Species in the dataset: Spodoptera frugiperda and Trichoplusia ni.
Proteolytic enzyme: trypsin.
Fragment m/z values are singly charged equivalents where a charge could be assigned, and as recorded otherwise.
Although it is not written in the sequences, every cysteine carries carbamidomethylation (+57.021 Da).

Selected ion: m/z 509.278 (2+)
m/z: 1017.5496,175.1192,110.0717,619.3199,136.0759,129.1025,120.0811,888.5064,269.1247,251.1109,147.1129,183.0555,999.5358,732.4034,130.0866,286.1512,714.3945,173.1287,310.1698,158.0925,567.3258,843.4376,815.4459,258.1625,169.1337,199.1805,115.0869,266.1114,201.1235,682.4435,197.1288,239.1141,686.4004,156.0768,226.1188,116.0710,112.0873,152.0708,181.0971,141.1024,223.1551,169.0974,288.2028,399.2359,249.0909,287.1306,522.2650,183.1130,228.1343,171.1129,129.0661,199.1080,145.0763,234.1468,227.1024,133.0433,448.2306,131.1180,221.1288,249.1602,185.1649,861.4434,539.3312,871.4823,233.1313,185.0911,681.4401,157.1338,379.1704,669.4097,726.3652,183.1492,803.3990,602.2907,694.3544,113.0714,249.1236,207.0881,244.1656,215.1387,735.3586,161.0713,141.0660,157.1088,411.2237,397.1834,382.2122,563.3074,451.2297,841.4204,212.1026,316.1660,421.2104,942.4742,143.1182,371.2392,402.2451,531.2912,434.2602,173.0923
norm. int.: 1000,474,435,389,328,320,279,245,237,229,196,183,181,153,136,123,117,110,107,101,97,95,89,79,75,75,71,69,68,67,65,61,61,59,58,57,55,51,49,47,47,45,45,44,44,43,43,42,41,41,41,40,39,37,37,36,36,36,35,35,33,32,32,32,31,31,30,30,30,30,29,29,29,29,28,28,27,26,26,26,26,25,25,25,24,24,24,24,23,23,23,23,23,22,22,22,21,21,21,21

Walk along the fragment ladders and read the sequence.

A precursor at m/z 509.278 with charge 2+ means a neutral mass of 1016.541 Da.

From the C-terminus, the y series, with water plus one proton (19.018) as its origin:
y1 175.1192: +156.1014 = R
y3 451.2297: +276.1105 = a gap consistent with E + F
y4 522.2650: +71.0353 = A
y5 619.3199: +97.0549 = P
y6 732.4034: +113.0835 = L/I
y7 888.5064: +156.1030 = R
From the end of the y ladder to the whole peptide (MH+): 129.04 = E

Start at 1.007 (a proton) and follow the b series from the N-terminus:
b2 286.1512: +285.1439 = a gap consistent with E + R, or V + W
b3 399.2359: +113.0847 = L/I
b5 567.3258: +168.0899 = a gap consistent with A + P
b6 714.3945: +147.0687 = F
b7 843.4376: +129.0431 = E
MH+ minus water minus the last b ion: 156.10 = R

ERIPAFER is the matched peptide, and its calculated mass is 1016.540 Da. The masses do not tell L from I, so that choice is not read from the ladders.

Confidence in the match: 99%
Peak labels: 112.09 [Imm-R-NH3]; 120.08 [Imm-F]; 157.11 [y1-H2O]; 158.09 [y1-NH3]; 175.12 [y1]; 269.12 [b2-NH3]; 286.15 [b2]; 316.17 [internal PAF]; 371.24 [a3]; 382.21 [b3-NH3]; 399.24 [b3]; 451.23 [y3]; 522.27 [y4]; 539.33 [a5]; 567.33 [b5]; 602.29 [y5-NH3]; 619.32 [y5]; 686.40 [a6]; 714.39 [b6]; 732.40 [y6]; 815.45 [a7]; 843.44 [b7]; 871.48 [y7-NH3]; 888.51 [y7]; 1017.55 [precursor]